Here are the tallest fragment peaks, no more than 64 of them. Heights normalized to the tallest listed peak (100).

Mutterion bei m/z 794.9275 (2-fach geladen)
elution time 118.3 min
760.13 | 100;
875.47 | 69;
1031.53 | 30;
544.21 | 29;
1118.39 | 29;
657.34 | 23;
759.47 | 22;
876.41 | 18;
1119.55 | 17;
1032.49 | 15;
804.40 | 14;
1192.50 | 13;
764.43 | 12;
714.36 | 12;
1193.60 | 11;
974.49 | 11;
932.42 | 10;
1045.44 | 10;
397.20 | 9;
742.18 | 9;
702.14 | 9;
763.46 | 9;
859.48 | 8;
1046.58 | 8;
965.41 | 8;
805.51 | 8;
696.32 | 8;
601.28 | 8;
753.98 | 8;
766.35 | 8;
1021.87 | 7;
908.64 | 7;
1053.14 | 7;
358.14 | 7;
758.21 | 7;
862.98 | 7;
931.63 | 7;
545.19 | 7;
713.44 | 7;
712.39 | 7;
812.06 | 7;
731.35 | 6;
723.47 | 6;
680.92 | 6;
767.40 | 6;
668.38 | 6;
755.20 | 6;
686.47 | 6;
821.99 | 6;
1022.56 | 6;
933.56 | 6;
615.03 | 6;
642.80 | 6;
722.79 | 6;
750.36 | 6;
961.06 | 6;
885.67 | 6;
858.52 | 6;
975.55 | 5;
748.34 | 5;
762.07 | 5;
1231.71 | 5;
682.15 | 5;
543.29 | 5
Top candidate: VEEISGVAFIFNQK[Label:13C(6)15N(2)]
Confidence in the match: near certain
Chemical formula: C67[13C]6H113N15[15N]2O22
Precursor mass error: +1.0 ppm
Share of listed intensity explained: 44%
Assigned peaks: 397.20 is y3+ +NQK[Label:13C(6)15N(2)]; 544.21 is y4+ +F; 657.34 is y5+ +I; 804.40 is y6+ +F; 875.47 is y7+ +A; 974.49 is y8+ +V; 1031.53 is y9+ +G; 1231.71 is y11+ +IS; 680.92 is y12++ +E; 358.14 is b3+ +VEE; 714.36 is b7+; 932.42 is b9+ +AF; 1045.44 is b10+ +I; 1192.50 is b11+ +F; 696.32 is b7-H2O+; 545.19 is y4+ iso1; 805.51 is y6+ iso1; 876.41 is y7+ iso1; 933.56 is b9+ iso1; 975.55 is y8+ iso1; 1032.49 is y9+ iso1; 1046.58 is b10+ iso1; 1193.60 is b11+ iso1

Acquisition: The origin of the sample is Homo sapiens. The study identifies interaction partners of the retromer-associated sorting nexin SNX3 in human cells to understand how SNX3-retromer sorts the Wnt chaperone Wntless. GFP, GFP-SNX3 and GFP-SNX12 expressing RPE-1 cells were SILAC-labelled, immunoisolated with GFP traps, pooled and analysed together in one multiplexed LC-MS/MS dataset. The sample: strain: RPE-1; material: cell lysate; extract: GFP nanotrap immunoprecipitation; silac channels: GFP (light), GFP-SNX3 (medium), GFP-SNX12 (heavy). Protease used: trypsin. The mass spectrometer used was LTQ Orbitrap Velos, with CID as the fragmentation method. MS2 resolution: low (0.5 m/z tolerance).